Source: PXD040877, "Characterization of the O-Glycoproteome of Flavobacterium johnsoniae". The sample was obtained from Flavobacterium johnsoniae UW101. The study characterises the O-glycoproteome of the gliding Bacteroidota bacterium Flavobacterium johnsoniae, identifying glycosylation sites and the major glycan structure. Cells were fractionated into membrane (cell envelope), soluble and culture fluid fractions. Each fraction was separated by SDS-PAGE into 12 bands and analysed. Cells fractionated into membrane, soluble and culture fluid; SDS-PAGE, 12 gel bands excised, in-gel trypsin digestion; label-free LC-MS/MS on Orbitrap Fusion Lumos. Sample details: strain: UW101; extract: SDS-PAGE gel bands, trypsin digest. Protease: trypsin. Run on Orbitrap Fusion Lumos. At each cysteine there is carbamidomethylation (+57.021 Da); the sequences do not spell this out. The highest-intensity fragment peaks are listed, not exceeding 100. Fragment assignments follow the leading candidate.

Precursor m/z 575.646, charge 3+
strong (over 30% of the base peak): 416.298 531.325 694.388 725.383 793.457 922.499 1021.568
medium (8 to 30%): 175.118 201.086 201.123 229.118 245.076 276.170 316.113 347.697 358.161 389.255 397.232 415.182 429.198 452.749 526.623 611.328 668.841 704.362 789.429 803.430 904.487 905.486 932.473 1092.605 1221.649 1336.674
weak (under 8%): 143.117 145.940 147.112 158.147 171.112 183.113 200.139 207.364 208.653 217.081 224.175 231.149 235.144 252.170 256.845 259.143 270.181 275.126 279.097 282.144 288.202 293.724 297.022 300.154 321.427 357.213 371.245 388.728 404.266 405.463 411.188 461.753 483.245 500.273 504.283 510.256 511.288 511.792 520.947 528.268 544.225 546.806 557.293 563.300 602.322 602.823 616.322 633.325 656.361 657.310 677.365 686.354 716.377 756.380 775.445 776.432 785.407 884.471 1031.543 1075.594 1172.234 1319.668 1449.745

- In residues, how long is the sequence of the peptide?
  Residue count: 14.

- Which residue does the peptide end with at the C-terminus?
  R, that is, arginine.

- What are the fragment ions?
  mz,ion
143.117,internal AV-28
171.112,internal AV
175.118,y(1)
200.139,y(3)-17^2
201.086,internal EA
201.123,internal LD-28
208.653,y(3)^2
217.081,internal DE-28
229.118,internal LD
245.076,internal DE
259.143,b(2)-17
276.170,b(2)
279.097,internal YD
282.144,internal EAV-18
288.202,y(2)
300.154,internal EAV
316.113,internal DEA
347.697,y(5)^2
357.213,internal KLD
358.161,internal LDE
371.245,b(3)-18
389.255,b(3)
397.232,y(6)^2
415.182,internal DEAV
416.298,y(3)
429.198,internal LDEA
452.749,y(7)-18^2
461.753,y(7)^2
504.283,b(4)
511.288,y(8)^2
526.623,y(13)^3
531.325,y(4)
546.806,y(9)^2
602.322,y(10)-18^2
611.328,y(10)^2
633.325,b(5)
668.841,y(11)^2
677.365,y(5)-17
686.354,b(6)-18
694.388,y(5)
704.362,b(6)
716.377,y(12)-18^2
725.383,y(12)^2
775.445,y(6)-18
776.432,y(6)-17
789.429,y(13)^2
793.457,y(6)
803.430,b(7)
904.487,y(7)-18
905.486,y(7)-18+i
922.499,y(7)
932.473,b(8)
1021.568,y(8)
1031.543,b(9)
1092.605,y(9)
1221.649,y(10)
1336.674,y(11)

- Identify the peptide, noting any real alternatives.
  FKLDEAVEVYDKLR
Confidence: 99%